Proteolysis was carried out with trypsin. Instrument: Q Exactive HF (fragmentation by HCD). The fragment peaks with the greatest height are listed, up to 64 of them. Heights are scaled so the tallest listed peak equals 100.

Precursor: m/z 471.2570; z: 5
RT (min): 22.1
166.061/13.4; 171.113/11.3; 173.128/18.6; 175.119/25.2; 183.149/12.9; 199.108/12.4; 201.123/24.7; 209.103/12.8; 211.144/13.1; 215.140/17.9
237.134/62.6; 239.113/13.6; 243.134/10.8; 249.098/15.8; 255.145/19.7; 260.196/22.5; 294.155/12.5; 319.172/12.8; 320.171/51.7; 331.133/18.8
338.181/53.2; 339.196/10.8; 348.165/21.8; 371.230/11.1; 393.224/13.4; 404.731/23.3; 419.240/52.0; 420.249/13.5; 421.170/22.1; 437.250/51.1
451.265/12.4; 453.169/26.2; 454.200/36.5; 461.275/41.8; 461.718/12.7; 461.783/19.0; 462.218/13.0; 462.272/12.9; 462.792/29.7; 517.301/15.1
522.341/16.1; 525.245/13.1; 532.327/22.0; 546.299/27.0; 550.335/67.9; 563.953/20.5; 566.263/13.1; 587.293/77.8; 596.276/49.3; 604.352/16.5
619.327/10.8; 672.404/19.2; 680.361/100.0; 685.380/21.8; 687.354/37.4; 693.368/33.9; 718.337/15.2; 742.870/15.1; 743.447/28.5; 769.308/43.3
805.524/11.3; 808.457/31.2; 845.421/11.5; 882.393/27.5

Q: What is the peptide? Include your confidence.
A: VHTVLISTQHAEDIKYEQLK [almost certain]

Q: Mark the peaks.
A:
260.196: y2
517.301: y4
680.361: y5
808.457: y6
404.731: y6++
461.275: y7++
687.354: y11++
845.421: y14++
563.953: y14+++
237.134: b2
338.181: b3
437.250: b4
550.335: b5
371.230: y3-NH3
742.870: y12-NH3++
320.171: b3-H2O
419.240: b4-H2O
532.327: b5-H2O
522.341: a5
173.128: internal-TV-CO
201.123: internal-TV
209.103: internal-HA
239.113: internal-HT
421.170: internal-YEQ
451.265: internal-HTVL
453.169: internal-HAED

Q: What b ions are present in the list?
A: b2, b3, b4 and b5.